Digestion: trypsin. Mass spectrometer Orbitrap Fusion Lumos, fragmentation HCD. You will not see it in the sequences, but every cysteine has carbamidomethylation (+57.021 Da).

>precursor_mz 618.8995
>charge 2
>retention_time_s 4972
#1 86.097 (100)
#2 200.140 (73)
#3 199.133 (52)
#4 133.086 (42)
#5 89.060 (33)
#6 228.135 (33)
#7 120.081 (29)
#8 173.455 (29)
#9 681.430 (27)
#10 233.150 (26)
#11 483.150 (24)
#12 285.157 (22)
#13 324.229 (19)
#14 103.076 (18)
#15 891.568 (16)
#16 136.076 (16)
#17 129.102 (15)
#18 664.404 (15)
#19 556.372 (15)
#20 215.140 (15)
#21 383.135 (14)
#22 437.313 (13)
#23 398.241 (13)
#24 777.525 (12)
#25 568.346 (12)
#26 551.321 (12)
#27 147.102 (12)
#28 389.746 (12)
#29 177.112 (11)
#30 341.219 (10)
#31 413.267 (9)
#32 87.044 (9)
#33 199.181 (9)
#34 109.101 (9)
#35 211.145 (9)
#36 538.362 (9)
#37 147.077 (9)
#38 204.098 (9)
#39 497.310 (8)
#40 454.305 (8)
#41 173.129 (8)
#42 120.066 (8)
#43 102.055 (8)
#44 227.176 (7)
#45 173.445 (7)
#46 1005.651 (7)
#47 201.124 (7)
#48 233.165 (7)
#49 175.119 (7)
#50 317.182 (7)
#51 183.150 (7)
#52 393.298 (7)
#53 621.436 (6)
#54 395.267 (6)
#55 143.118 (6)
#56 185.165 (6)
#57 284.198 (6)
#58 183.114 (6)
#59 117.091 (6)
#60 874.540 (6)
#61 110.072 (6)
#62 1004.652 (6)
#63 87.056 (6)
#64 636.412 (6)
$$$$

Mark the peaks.
y1 +T 120.07
y2 +L 233.15
y5 +PLL 556.37
b2 +NI 228.14
b3 +G 285.16
b4 +L 398.24
b5 +V 497.31
b6 +A 568.35
b7 +L 681.43
b9 +PL 891.57
b10 +L 1004.65
y1-H2O 102.06
y2-H2O 215.14
y5-H2O 538.36
b6-NH3 551.32
b7-NH3 664.40
b9-NH3 874.54
a1 87.06
a2 200.14
internal LP-CO 183.15
internal LL-CO 199.18
internal LP 211.15
internal LL 227.18
internal IGL 284.20
internal LPL 324.23
internal GLVA 341.22
internal ALPL 395.27
internal LPLL 437.31
imm(L/I) 86.10
b10 isotope 1005.65

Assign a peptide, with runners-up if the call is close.
NIGLVALPLLLT
Confidence: very strong, 99%

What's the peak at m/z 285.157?
What appears at m/z 285.157 is b3, namely the first 3 residues (NIG), charge 1+.